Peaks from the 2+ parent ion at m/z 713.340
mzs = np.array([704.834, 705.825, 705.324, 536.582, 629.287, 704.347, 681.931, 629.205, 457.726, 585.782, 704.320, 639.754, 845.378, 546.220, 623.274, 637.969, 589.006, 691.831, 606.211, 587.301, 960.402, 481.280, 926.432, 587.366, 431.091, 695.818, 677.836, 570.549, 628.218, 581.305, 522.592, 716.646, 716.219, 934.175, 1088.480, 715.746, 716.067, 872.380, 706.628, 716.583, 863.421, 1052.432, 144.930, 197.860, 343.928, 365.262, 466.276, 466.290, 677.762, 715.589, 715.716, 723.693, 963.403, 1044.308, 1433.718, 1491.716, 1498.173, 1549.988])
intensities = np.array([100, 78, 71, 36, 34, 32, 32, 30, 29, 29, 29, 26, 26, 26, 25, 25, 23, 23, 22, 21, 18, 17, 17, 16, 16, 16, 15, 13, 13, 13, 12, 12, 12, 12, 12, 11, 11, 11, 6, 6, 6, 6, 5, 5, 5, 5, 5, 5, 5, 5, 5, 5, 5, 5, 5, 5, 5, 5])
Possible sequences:
1. NRQTESEDKYR: 90%
Chemical formula: C57H92N20O23; Intensity explained: 21%; Bond coverage: 4 of 10; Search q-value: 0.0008; Neutral mass: 1424.665 Da; Residues whose order the peaks leave open: N1-T4, E5-E7, Y10-R11
Fragment ions: y3 466.276 | y4 581.305 | y7 926.432 | b7 845.378 | b8 960.402 | b9 1088.480 | p-H2O++ 704.347 | p-NH3++ 704.834

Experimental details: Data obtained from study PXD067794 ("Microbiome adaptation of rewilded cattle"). The sample originates from Bos taurus. The sample: material: feces; setting: rewilded free-ranging herd, forest and coastal foraging; extract: microbial cell protein, in-gel tryptic digest. The sample was digested using trypsin. Measured on timsTOF Pro.